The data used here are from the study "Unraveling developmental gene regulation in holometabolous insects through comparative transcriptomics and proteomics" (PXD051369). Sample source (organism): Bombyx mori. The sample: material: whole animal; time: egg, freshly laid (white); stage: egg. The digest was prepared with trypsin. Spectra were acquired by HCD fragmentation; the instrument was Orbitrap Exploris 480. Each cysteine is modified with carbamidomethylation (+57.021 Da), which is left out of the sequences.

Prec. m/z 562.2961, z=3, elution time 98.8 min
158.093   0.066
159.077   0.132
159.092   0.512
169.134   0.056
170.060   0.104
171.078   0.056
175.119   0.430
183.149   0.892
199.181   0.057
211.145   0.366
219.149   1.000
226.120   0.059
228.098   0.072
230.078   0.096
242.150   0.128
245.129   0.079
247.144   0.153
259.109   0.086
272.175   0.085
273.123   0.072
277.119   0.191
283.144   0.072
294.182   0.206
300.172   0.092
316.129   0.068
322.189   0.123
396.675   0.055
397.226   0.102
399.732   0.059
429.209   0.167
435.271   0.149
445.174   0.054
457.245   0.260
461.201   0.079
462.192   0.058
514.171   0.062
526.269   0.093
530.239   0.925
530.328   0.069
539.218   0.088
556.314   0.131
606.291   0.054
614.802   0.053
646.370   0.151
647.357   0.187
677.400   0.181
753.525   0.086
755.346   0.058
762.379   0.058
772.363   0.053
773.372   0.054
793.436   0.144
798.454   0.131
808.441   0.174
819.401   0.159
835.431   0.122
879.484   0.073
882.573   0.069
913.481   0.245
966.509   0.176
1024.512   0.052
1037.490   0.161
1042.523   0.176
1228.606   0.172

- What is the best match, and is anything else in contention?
  FVPLWEN(deam)NKVYFK (99%)

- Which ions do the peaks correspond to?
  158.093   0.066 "?"
159.077   0.132 "?"
159.092   0.512 "immonium W"
169.134   0.056 "?"
170.060   0.104 "?"
171.078   0.056 "?"
175.119   0.430 "?"
183.149   0.892 "?"
199.181   0.057 "?"
211.145   0.366 "?"
219.149   1.000 "a2"
226.120   0.059 "?"
228.098   0.072 "?"
230.078   0.096 "?"
242.150   0.128 "?"
245.129   0.079 "?"
247.144   0.153 "b2"
259.109   0.086 "?"
272.175   0.085 "?"
273.123   0.072 "?"
277.119   0.191 "?"
283.144   0.072 "?"
294.182   0.206 "y2"
300.172   0.092 "?"
316.129   0.068 "?"
322.189   0.123 "?"
396.675   0.055 "?"
397.226   0.102 "internal-PLW"
399.732   0.059 "y6^2"
429.209   0.167 "?"
435.271   0.149 "?"
445.174   0.054 "?"
457.245   0.260 "y3"
461.201   0.079 "?"
462.192   0.058 "?"
514.171   0.062 "?"
526.269   0.093 "internal-PLWE"
530.239   0.925 "?"
530.328   0.069 "?"
539.218   0.088 "?"
556.314   0.131 "y4"
606.291   0.054 "y9-NH3^2"
614.802   0.053 "y9^2"
646.370   0.151 "?"
647.357   0.187 "?"
677.400   0.181 "?"
753.525   0.086 "?"
755.346   0.058 "?"
762.379   0.058 "?"
772.363   0.053 "?"
773.372   0.054 "?"
793.436   0.144 "?"
798.454   0.131 "y6"
808.441   0.174 "?"
819.401   0.159 "?"
835.431   0.122 "?"
879.484   0.073 "?"
882.573   0.069 "?"
913.481   0.245 "y7"
966.509   0.176 "?"
1024.512   0.052 "y8-H2O"
1037.490   0.161 "?"
1042.523   0.176 "y8"
1228.606   0.172 "y9"

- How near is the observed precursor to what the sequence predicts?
  We calculate m/z 562.2960, so the error is +0.2 ppm.